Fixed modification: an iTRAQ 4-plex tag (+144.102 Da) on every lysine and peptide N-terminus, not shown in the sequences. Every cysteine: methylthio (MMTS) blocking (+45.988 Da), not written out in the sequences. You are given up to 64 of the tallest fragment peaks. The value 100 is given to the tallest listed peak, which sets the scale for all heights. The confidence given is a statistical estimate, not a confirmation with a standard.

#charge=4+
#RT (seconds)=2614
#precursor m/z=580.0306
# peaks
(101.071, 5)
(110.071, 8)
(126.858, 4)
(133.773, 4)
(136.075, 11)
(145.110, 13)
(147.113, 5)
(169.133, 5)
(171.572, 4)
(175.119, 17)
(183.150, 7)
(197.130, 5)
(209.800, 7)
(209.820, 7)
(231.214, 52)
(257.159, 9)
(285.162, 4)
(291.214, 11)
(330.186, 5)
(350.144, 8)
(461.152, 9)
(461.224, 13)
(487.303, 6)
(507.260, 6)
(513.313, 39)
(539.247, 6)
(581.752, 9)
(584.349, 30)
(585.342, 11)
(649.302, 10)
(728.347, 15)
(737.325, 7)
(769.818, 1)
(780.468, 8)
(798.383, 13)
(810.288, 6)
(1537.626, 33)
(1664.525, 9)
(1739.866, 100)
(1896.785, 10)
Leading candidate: M(ox)HAN(deam)LPHDPCVDPVAPLQR [probable]
Modifications: oxidation on M1 and deamidation on N4 | Chemical formula: C96[13C]3H157N28[15N]O29S3 | Calculated monoisotopic mass: 2316.0935 Da | Error: -0.1 ppm | Explained intensity: 38% | Bonds covered: 6 of 18
Fragment assignments:
y1	175.119
y4	513.313
y4^2	257.159
y5	584.349
y7	780.468
b5	728.347
b8^2	539.247
b12	1537.626
internal-PHD	350.144
internal-DPCV	461.152
imm Q	101.071
imm H	110.071
tag ion	145.110

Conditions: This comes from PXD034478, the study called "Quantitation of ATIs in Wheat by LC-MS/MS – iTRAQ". Organisms in this study: Triticum aestivum and Triticum turgidum subsp. durum. Experimental condition: material: wholemeal flour (grain); extract: total extractable protein (50% 1-propanol, Tris-HCl, DTT), tryptic peptides; itraq mix: control cultivar (114, 116) and ATI-silenced line (115, 117). Cleaved with trypsin. Recorded on Q Exactive HF.